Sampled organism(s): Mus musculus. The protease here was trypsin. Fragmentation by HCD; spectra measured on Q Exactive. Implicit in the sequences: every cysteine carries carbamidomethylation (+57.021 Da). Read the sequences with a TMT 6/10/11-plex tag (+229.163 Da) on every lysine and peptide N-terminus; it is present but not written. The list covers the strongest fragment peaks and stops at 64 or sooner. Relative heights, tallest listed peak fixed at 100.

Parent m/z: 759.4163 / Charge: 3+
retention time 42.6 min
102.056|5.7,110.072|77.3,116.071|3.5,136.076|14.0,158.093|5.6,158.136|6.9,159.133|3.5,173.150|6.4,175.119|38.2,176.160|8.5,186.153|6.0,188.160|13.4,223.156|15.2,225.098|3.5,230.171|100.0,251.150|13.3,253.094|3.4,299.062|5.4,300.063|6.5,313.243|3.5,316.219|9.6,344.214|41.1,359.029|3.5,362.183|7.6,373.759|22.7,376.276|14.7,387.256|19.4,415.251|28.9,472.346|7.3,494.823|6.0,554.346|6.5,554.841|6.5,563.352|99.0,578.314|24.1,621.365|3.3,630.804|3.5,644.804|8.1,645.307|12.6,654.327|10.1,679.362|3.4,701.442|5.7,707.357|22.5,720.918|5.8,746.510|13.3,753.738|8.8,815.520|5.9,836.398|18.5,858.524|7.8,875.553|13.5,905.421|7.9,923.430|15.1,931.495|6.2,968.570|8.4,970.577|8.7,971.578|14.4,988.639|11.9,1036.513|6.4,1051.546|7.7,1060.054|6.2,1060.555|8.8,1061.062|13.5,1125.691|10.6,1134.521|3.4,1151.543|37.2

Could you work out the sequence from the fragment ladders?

Neutral precursor mass: 2275.227 Da, from m/z 759.4163 at charge 3+.

y ions: C-terminus first, starting mass water plus a proton (19.018):
y1 175.119: +156.101 = R
y ion 746.510: +571.391 = an open gap
y ion 875.553: +129.043 = E
y ion 988.639: +113.086 = L/I
y ion 1125.691: +137.052 = H
From the final y ion to the whole peptide (MH+): 1150.54 = an open gap

For the b series, read from the N-terminus and start from a proton (1.007):
b1 344.214: +343.207 = N with the terminal +229.16
b2 415.251: +71.037 = A
b3 578.314: +163.063 = Y
b4 707.357: +129.043 = E
b5 836.398: +129.041 = E
b6 923.430: +87.032 = S
b7 1036.513: +113.083 = L/I
b8 1151.543: +115.030 = D

Partial sequence: NAYEESLDHLE[571.391 Da]R. Any L could be I.

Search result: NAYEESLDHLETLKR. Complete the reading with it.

TLK[TMT6plex] accounts for the 571.391 gap (calc. 571.390).
The whole peptide comes to 2275.221 Da, against 2275.227 measured.

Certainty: 0.99
Ion assignments: 230.17 tag ion, 563.35 y7++, 110.07 imm. H, 344.21 b1, 175.12 y1, 1151.54 b8, 415.25 b2, 578.31 b3, 373.76 y4++, 707.36 b4, 387.26 a2, 836.40 b5, 223.16 HL-CO internal, 923.43 b6, 136.08 imm. Y, 875.55 y5, 251.15 HL internal, 746.51 y4, 645.31 b9++ M+1, 988.64 y6, 1125.69 y7, 316.22 a1, 753.74 prec-NH3+++, 644.80 b9++, 905.42 b6-H2O, 858.52 y5-NH3, 554.84 y7-NH3++, 554.35 y7-H2O++, 1036.51 b7, 931.50 y13++, 494.82 y6++, 720.92 y10++, 701.44 ETLK internal, 102.06 imm. E, 158.09 y1-NH3, 225.10 DH-CO internal, 679.36 a4, 1134.52 b8-NH3, 253.09 DH internal